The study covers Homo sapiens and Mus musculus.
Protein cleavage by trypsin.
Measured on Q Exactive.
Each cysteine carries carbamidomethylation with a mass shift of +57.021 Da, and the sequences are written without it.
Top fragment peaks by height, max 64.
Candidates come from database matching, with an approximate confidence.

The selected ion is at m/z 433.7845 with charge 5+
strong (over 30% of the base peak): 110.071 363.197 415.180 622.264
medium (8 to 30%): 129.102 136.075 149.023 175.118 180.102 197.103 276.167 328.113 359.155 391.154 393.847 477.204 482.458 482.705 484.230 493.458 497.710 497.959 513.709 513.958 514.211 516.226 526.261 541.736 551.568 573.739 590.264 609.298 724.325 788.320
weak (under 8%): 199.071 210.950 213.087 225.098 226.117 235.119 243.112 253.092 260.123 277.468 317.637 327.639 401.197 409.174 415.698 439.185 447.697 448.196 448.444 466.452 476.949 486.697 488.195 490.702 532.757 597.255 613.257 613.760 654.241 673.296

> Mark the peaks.
immonium H at 110.07; immonium Y at 136.08; y1 at 175.12; internal SH-CO at 197.10; internal PD at 213.09; internal SH at 225.10; internal HP at 235.12; b2-H2O at 243.11; internal DH at 253.09; y2 at 276.17; internal PDD at 328.11; internal DDK at 359.16; y3 at 363.20; y10(3+) at 415.18; y8(2+) at 516.23; y4 at 526.26; y9-CH4SO(2+) at 541.74; y14(3+) at 551.57; y9(2+) at 573.74; y10-CH4SO(2+) at 590.26; y15(3+) at 597.26; y5-CH4SO at 609.30; y10-H2O(2+) at 613.26; y10-H2O(2+) 13C at 613.76; y10(2+) at 622.26; y5 at 673.30; y6-CH4SO at 724.33; y6 at 788.32

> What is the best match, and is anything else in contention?
LM[+15.9949]DHGQSHPDDKDM[+15.9949]YSTR [99%]

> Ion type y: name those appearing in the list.
y1, y2, y3, y4, y5, y6, y8, y9, y10, y14 and y15.